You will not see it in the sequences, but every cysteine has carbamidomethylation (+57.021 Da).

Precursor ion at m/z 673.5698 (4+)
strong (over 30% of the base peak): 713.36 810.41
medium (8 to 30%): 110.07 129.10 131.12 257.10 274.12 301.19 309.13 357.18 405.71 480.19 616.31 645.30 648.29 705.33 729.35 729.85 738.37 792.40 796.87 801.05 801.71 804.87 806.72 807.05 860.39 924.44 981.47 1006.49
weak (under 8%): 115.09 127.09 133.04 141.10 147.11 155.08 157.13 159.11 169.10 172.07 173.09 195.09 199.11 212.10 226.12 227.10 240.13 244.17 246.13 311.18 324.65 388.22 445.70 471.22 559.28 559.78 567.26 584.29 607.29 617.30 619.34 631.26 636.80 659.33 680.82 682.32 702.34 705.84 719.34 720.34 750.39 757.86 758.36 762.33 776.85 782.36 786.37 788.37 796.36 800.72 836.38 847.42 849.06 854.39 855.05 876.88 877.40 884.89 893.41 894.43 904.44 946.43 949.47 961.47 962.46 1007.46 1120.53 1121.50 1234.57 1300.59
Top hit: LCGPRPGPGGGNGGPAGGGHGNPPGGGGSGPK
Match confidence: firm
Other contenders: nothing close
Mods: only the fixed ones
Calculated mass: 2690.2480 Da
Precursor mass error: +0.8 ppm
Annotation: 110.07 immonium H; 127.09 int. GP-CO; 129.10 y1-H2O; 133.04 immonium C(cam); 141.10 int. PA-CO; 147.11 y1; 155.08 int. GP; 169.10 int. PA; 172.07 int. GN; 195.09 int. GH; 212.10 int. NP; 226.12 int. GPA; 244.17 y2; 246.13 a2; 274.12 b2; 301.19 y3; 309.13 int. HGN; 311.18 int. GPR; 357.18 y9++; 388.22 y4; 405.71 y10++; 471.22 int. CGPR; 559.28 y7; 559.78 y13++; 584.29 b5; 616.31 y8; 645.30 y16++; 680.82 y17++; 713.36 y9; 720.34 y18-H2O++; 729.35 y18++; 729.85 y18++ isotope; 738.37 b7; 757.86 y19++; 758.36 y19++ isotope; 786.37 y20++; 792.40 y10-H2O; 806.72 y30+++; 807.05 y30+++ isotope; 810.41 y10; 849.06 b31+++; 924.44 y11; 949.47 b10; 981.47 y12; 1006.49 b11; 1120.53 b12; 1234.57 b14

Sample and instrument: Peptide fragmentation: HCD. The sample consists of synthetic peptides.